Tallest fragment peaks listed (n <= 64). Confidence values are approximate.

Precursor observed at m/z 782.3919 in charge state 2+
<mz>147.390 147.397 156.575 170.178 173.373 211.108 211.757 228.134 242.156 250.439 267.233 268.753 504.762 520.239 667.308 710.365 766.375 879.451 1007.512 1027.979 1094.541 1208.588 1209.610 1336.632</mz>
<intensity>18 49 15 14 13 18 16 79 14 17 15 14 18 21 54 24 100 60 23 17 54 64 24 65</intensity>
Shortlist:
#1 VQQNSQIVFSEER 99%
Mods: none
Monoisotopic mass: 1562.7689 Da
Precursor mass error: +0.2 ppm
Share of listed intensity explained: 67%
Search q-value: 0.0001
Protein match: tRNA N(3)-methylcytidine methyltransferase (LOC113498656, A0A7E5W1S3)
Species: Trichoplusia ni
Identified fragments: b2-NH3 (211.108) | b2 (228.134) | y4 (520.239) | y5 (667.308) | y6 (766.375) | y7 (879.451) | y8 (1007.512) | y9 (1094.541) | y10 (1208.588) | y11 (1336.632)

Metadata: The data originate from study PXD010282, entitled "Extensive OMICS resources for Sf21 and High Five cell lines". Organisms in this study: Spodoptera frugiperda and Trichoplusia ni. Recorded for this sample: strain: High Five; material: cells; extract: tryptic peptides, high pH reversed-phase prefractionated; method: MaxQuant Andromeda peak list, HCD FTMS. The proteins were cleaved with trypsin. Fragment m/z values are singly charged equivalents where a charge could be assigned, and as recorded otherwise.